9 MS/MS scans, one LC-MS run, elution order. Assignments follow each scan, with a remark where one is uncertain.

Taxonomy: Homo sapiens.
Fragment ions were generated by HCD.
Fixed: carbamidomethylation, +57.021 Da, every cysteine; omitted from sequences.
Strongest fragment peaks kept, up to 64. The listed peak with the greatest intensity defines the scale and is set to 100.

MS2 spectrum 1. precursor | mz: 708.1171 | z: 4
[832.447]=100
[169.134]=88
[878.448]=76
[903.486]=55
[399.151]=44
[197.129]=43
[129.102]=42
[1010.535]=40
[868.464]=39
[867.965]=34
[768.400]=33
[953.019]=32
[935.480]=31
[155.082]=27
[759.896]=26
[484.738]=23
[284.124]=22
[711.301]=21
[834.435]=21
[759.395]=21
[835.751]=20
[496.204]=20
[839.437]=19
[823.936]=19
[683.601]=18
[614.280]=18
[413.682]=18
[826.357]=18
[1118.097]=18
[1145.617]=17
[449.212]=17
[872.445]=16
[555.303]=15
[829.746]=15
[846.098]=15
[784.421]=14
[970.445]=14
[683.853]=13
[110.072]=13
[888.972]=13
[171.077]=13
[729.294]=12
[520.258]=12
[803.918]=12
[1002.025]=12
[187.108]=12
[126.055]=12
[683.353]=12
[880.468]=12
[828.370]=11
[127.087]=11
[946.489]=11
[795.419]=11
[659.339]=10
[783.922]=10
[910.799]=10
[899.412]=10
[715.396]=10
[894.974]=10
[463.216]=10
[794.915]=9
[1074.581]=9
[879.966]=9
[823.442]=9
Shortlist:
* VPPGEDSKDVAAPHRQPLTSSERIDK | 0.99
PTMs: none
Matched intensity: 69%
Source protein: Interleukin-6 (IL6, P05231)
Position in protein: 30-55
Peak labels: 834.435 -> y7 | 935.480 -> y8 | 1145.617 -> y10 | 715.396 -> y12++ | 783.922 -> y13++ | 832.447 -> y14++ | 555.303 -> y14+++ | 867.965 -> y15++ | 903.486 -> y16++ | 953.019 -> y17++ | 1010.535 -> y18++ | 1074.581 -> y19++ | 1118.097 -> y20++ | 846.098 -> y23+++ | 878.448 -> y24+++ | 910.799 -> y25+++ | 683.353 -> y25++++ | 197.129 -> b2 | 463.216 -> b9++ | 129.102 -> y1-H2O | 823.442 -> y14-H2O++ | 823.936 -> y14-NH3++ | 894.974 -> y16-NH3++ | 1002.025 -> y18-NH3++ | 169.134 -> a2 | 127.087 -> internal PG-CO | 155.082 -> internal PG | 284.124 -> internal PGE | 399.151 -> internal PGED | 496.204 -> internal PPGED | 614.280 -> internal PGEDSK | 110.072 -> imm H | 683.601 -> y25++++ isotope | 683.853 -> y25++++ 2nd isotope | 784.421 -> y13++ isotope | 868.464 -> y15++ isotope

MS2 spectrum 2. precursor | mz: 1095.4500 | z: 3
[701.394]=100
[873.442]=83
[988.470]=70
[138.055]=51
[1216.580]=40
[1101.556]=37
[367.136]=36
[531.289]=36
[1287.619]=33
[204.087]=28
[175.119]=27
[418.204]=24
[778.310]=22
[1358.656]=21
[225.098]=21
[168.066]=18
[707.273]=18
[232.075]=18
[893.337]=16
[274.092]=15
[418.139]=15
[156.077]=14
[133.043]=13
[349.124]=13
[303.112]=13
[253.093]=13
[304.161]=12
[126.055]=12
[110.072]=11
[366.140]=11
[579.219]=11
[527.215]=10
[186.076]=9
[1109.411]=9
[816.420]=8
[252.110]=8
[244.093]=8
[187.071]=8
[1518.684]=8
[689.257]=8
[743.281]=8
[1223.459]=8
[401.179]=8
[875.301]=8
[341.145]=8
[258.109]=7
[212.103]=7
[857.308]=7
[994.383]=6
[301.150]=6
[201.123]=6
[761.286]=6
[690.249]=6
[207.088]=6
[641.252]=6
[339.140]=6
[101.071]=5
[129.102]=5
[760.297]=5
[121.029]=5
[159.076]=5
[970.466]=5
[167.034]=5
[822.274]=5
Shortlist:
* N[+0.9840]HNPDQADTDNNGEGDACAADIDGDGILNER | 0.75
* NHN[+0.9840]PDQADTDNNGEGDACAADIDGDGILNER | 0.25
The site of the modification is ambiguous.
Source protein: Thrombospondin-1 (THBS1, P07996)
Position in protein: 780-810
Peak labels for the leading candidate: 175.119 -> y1 | 304.161 -> y2 | 418.204 -> y3 | 531.289 -> y4 | 701.394 -> y6 | 816.420 -> y7 | 873.442 -> y8 | 988.470 -> y9 | 1101.556 -> y10 | 1216.580 -> y11 | 1287.619 -> y12 | 1358.656 -> y13 | 1518.684 -> y14 | 253.093 -> b2 | 367.136 -> b3 | 579.219 -> b5 | 707.273 -> b6 | 778.310 -> b7 | 893.337 -> b8 | 994.383 -> b9 | 1109.411 -> b10 | 1223.459 -> b11 | 401.179 -> y3-NH3 | 970.466 -> y9-H2O | 349.124 -> b3-H2O | 689.257 -> b6-H2O | 690.249 -> b6-NH3 | 760.297 -> b7-H2O | 761.286 -> b7-NH3 | 225.098 -> a2 | 339.140 -> a3 | 159.076 -> internal AD-CO | 187.071 -> internal AD | 212.103 -> internal NP | 232.075 -> internal AC | 244.093 -> internal DQ | 252.110 -> internal HN | 258.109 -> internal AAD | 303.112 -> internal ACA | 341.145 -> internal PDQ | 418.139 -> internal DACA | 101.071 -> imm Q | 110.072 -> imm H | 133.043 -> imm C(cam)

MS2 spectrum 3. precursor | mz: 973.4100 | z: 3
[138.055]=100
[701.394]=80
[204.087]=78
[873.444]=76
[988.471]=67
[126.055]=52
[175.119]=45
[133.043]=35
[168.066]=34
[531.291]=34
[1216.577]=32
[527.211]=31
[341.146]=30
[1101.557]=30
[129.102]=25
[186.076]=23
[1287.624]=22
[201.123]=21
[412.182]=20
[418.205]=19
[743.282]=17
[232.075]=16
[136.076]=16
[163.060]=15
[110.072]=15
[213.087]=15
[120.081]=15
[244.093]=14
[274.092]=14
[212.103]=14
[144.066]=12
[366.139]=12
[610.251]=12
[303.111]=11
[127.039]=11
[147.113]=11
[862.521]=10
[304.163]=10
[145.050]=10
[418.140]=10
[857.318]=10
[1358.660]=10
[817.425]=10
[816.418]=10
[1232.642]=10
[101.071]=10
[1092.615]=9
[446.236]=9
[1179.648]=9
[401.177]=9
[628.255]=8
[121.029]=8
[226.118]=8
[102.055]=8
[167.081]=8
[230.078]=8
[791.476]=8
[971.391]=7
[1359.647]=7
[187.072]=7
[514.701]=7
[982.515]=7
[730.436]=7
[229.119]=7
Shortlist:
* PDQADTDNNGEGDACAADIDGDGILNER | 0.90
PTMs: only the fixed ones
Matched intensity: 57%
Source protein: Thrombospondin-1 (THBS1, P07996)
Position in protein: 783-810
Peak labels: 175.119 -> y1 | 304.163 -> y2 | 418.205 -> y3 | 531.291 -> y4 | 701.394 -> y6 | 816.418 -> y7 | 873.444 -> y8 | 988.471 -> y9 | 1101.557 -> y10 | 1216.577 -> y11 | 1287.624 -> y12 | 1358.660 -> y13 | 213.087 -> b2 | 341.146 -> b3 | 412.182 -> b4 | 527.211 -> b5 | 628.255 -> b6 | 743.282 -> b7 | 857.318 -> b8 | 401.177 -> y3-NH3 | 610.251 -> b6-H2O | 187.072 -> internal AD | 201.123 -> internal DI-CO | 229.119 -> internal DI | 230.078 -> internal DN | 232.075 -> internal AC | 244.093 -> internal DQ | 303.111 -> internal ACA | 418.140 -> internal DACA | 101.071 -> imm Q | 102.055 -> imm E | 133.043 -> imm C(cam) | 817.425 -> y7 isotope

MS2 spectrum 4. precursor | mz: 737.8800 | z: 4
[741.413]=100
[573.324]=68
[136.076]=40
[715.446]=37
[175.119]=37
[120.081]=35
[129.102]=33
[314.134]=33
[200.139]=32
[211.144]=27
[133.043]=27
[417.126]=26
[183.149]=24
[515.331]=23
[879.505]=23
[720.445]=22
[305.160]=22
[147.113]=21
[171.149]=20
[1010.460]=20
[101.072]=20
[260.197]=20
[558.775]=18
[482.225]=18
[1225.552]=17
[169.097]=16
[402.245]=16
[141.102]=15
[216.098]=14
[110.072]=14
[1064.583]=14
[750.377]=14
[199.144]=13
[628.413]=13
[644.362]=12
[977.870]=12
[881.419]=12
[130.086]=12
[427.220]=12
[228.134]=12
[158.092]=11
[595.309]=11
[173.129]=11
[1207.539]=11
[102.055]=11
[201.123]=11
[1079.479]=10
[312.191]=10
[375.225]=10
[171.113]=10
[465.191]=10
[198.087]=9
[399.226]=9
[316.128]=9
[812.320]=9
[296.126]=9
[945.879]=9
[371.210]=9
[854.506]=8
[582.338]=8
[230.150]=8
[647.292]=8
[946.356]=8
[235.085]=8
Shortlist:
* VVALHDDMESQPLIGTQSTAIPAPTDLK selected as M+1 | 0.50
* VVALHDDMESQPLIGTQ[+0.9840]STAIPAPTDLK | 0.40
The extra dalton could be deamidation or an isotope peak.
Source protein: Fibronectin (FN1, P02751)
Position in protein: 1793-1820
Peak labels for the leading candidate: 147.113 -> y1 | 260.197 -> y2 | 375.225 -> y3 | 573.324 -> y5 | 644.362 -> y6 | 741.413 -> y7 | 371.210 -> y7++ | 199.144 -> b2 | 750.377 -> b7 | 881.419 -> b8 | 1010.460 -> b9 | 1225.552 -> b11 | 129.102 -> y1-H2O | 130.086 -> y1-NH3 | 1079.479 -> b10-H2O | 1207.539 -> b11-H2O | 171.149 -> a2 | 296.126 -> internal PTD-H2O | 314.134 -> internal PTD | 427.220 -> internal PTDL | 482.225 -> internal PAPTD | 595.309 -> internal PAPTDL | 101.072 -> imm Q | 102.055 -> imm E | 110.072 -> imm H

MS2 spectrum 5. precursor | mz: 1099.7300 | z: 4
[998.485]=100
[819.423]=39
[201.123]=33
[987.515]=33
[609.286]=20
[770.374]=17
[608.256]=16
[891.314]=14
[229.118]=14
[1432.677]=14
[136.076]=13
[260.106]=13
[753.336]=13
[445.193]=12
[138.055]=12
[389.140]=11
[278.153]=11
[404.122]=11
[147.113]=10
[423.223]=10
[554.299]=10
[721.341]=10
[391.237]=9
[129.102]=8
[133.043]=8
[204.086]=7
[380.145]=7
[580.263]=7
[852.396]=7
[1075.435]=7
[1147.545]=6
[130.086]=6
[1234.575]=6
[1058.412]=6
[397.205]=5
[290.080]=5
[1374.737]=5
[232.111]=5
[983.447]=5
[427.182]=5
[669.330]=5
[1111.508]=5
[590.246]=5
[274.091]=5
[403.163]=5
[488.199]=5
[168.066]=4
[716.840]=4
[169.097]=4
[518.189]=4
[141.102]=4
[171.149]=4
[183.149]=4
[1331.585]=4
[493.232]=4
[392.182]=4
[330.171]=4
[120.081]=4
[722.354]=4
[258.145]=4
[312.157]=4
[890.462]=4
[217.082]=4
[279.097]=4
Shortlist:
* NHHCKHGKVCELDENNTPMCVCQDPTSCPAPIGEFEK | 0.90
PTMs: only the fixed ones
Matched intensity: 32%
Source protein: SPARC (SPARC, P09486)
Position in protein: 74-110
Peak labels: 147.113 -> y1 | 423.223 -> y3 | 609.286 -> y5 | 819.423 -> y7 | 890.462 -> y8 | 987.515 -> y9 | 1147.545 -> y10 | 1234.575 -> y11 | 1432.677 -> y13 | 716.840 -> y13++ | 129.102 -> y1-H2O | 130.086 -> y1-NH3 | 258.145 -> y2-H2O | 427.182 -> b7-H2O++ | 397.205 -> internal PIGE | 403.163 -> internal CEL | 404.122 -> internal CQD | 488.199 -> internal PMCV | 518.189 -> internal CELD | 120.081 -> imm F | 133.043 -> imm C(cam)

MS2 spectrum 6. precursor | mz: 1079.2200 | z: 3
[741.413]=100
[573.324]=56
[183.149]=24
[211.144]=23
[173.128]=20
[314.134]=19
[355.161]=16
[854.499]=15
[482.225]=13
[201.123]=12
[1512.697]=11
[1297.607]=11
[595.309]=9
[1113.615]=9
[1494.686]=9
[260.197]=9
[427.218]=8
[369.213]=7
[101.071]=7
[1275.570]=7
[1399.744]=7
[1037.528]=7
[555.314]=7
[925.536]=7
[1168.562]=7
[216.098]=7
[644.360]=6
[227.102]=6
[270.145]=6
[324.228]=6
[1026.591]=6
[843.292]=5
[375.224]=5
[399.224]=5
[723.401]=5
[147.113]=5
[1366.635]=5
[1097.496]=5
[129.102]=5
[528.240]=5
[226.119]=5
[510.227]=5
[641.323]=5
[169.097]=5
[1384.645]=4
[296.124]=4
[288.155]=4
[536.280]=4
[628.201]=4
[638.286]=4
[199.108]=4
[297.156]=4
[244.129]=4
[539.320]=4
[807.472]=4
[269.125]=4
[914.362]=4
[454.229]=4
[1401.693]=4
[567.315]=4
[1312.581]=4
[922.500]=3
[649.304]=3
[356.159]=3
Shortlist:
* TVSVVALHDDMESQPLIGTQSTAIPAPTDLK selected as M+1 | 0.90
PTMs: none
Matched intensity: 83%
Source protein: Fibronectin (FN1, P02751)
Position in protein: 1790-1820
Peak labels: 147.113 -> y1 | 260.197 -> y2 | 375.224 -> y3 | 573.324 -> y5 | 644.360 -> y6 | 741.413 -> y7 | 854.499 -> y8 | 925.536 -> y9 | 1026.591 -> y10 | 1113.615 -> y11 | 1399.744 -> y14 | 201.123 -> b2 | 288.155 -> b3 | 807.472 -> b8 | 922.500 -> b9 | 1037.528 -> b10 | 1168.562 -> b11 | 1297.607 -> b12 | 649.304 -> b12++ | 1384.645 -> b13 | 1512.697 -> b14 | 129.102 -> y1-H2O | 555.314 -> y5-H2O | 723.401 -> y7-H2O | 270.145 -> b3-H2O | 369.213 -> b4-H2O | 539.320 -> b6-H2O | 1366.635 -> b13-H2O | 1494.686 -> b14-H2O | 173.128 -> a2 | 169.097 -> internal PA | 183.149 -> internal PL-CO | 199.108 -> internal PT | 211.144 -> internal PL | 216.098 -> internal SQ | 226.119 -> internal QP | 296.124 -> internal PTD-H2O | 314.134 -> internal PTD | 324.228 -> internal PLI | 427.218 -> internal PTDL | 482.225 -> internal PAPTD | 595.309 -> internal PAPTDL | 101.071 -> imm Q

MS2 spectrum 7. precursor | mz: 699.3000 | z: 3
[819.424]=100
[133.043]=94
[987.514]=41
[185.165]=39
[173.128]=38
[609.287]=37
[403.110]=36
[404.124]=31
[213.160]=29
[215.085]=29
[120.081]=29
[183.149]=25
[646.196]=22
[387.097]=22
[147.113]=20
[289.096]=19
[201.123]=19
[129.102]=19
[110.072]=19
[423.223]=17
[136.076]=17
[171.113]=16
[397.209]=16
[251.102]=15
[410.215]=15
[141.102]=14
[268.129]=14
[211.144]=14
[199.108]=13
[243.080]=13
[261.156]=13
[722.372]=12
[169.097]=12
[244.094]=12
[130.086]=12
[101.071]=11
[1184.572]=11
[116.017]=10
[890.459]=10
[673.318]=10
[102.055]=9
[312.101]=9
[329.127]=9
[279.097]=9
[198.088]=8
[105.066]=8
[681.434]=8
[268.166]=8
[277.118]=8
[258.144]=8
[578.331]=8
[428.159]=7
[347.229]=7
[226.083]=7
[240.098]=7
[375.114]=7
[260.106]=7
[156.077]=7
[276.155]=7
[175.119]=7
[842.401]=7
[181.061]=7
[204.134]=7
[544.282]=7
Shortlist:
* CVCQDPTSCPAPIGEFEK selected as M+1 | 0.65
* CVCQ[+0.9840]DPTSCPAPIGEFEK | 0.25
The extra dalton could be deamidation or an isotope peak.
Source protein: SPARC (SPARC, P09486)
Position in protein: 93-110
Peak labels for the leading candidate: 147.113 -> y1 | 276.155 -> y2 | 423.223 -> y3 | 609.287 -> y5 | 722.372 -> y6 | 819.424 -> y7 | 410.215 -> y7++ | 890.459 -> y8 | 987.514 -> y9 | 260.106 -> b2 | 129.102 -> y1-H2O | 130.086 -> y1-NH3 | 258.144 -> y2-H2O | 646.196 -> b5-NH3 | 133.043 -> a1 | 268.166 -> internal PIG | 329.127 -> internal CPA | 397.209 -> internal PIGE | 404.124 -> internal CQD | 673.318 -> internal PIGEFE | 101.071 -> imm Q | 102.055 -> imm E | 120.081 -> imm F

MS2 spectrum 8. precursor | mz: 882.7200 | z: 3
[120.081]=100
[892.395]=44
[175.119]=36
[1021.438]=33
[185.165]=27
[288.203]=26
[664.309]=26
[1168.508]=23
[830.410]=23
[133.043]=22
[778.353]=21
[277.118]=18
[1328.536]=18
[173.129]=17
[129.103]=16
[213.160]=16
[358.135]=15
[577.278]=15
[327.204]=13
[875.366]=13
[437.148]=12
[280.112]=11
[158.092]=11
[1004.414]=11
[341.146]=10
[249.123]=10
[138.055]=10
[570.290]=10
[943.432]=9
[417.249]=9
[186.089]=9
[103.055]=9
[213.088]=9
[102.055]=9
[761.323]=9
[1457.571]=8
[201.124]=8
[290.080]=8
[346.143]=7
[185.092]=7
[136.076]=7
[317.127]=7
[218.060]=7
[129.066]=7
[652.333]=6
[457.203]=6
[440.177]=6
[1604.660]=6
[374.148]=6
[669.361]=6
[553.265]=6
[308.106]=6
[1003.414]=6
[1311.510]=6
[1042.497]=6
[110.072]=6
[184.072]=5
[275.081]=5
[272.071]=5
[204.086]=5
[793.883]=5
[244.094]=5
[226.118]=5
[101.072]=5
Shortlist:
* LVNAGDVGCGVFECFENNSCEIR | 0.99
PTMs: only the fixed ones
Matched intensity: 80%
Source protein: Stanniocalcin-2 (STC2, O76061)
Position in protein: 57-79
Peak labels: 175.119 -> y1 | 288.203 -> y2 | 417.249 -> y3 | 577.278 -> y4 | 664.309 -> y5 | 778.353 -> y6 | 892.395 -> y7 | 1021.438 -> y8 | 1168.508 -> y9 | 1328.536 -> y10 | 1457.571 -> y11 | 1604.660 -> y12 | 213.160 -> b2 | 327.204 -> b3 | 570.290 -> b6 | 669.361 -> b7 | 943.432 -> b10 | 1042.497 -> b11 | 158.092 -> y1-NH3 | 761.323 -> y6-NH3 | 875.366 -> y7-NH3 | 1004.414 -> y8-NH3 | 1311.510 -> y10-NH3 | 553.265 -> b6-NH3 | 652.333 -> b7-NH3 | 185.165 -> a2 | 101.072 -> internal AG-CO | 129.066 -> internal AG | 186.089 -> internal NA | 218.060 -> internal GC | 244.094 -> internal EN | 249.123 -> internal FE-CO | 272.071 -> internal EC-H2O | 275.081 -> internal GCG | 277.118 -> internal FE | 280.112 -> internal CF-CO | 290.080 -> internal EC | 308.106 -> internal CF | 317.127 -> internal VGC | 358.135 -> internal ENN | 374.148 -> internal VGCG | 437.148 -> internal FEC | 102.055 -> imm E | 120.081 -> imm F | 133.043 -> imm C(cam)

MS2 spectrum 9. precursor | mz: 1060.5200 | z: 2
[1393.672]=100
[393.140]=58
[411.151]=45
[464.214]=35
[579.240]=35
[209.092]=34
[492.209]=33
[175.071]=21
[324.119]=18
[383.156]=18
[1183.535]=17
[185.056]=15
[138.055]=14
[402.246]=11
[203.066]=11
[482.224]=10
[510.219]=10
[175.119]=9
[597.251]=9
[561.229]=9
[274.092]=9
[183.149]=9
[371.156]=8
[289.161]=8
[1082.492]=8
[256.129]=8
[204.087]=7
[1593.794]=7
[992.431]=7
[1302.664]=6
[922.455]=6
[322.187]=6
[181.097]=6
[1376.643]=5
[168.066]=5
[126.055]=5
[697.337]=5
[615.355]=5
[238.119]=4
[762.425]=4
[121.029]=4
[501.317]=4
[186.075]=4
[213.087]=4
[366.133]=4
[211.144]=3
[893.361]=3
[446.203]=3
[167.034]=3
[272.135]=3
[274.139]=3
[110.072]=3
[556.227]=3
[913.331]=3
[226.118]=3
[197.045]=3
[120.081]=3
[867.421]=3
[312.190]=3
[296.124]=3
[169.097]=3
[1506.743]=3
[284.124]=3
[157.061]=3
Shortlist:
* QPDSVSIPITCCFNVINR | 0.99
PTMs: only the fixed ones
Matched intensity: 55%
Source protein: C-C motif chemokine 8 (CCL8, P80075)
Position in protein: 24-41
Peak labels: 175.119 -> y1 | 289.161 -> y2 | 402.246 -> y3 | 501.317 -> y4 | 615.355 -> y5 | 762.425 -> y6 | 922.455 -> y7 | 1082.492 -> y8 | 1183.535 -> y9 | 1393.672 -> y11 | 697.337 -> y11++ | 1506.743 -> y12 | 1593.794 -> y13 | 226.118 -> b2 | 272.135 -> y2-NH3 | 1376.643 -> y11-NH3 | 209.092 -> b2-NH3 | 324.119 -> b3-NH3 | 411.151 -> b4-NH3 | 510.219 -> b5-NH3 | 597.251 -> b6-NH3 | 175.071 -> internal DS-CO | 183.149 -> internal IP-CO | 185.056 -> internal DS-H2O | 203.066 -> internal DS | 211.144 -> internal IP | 213.087 -> internal PD | 256.129 -> internal SVS-H2O | 274.139 -> internal SVS | 312.190 -> internal PIT | 120.081 -> imm F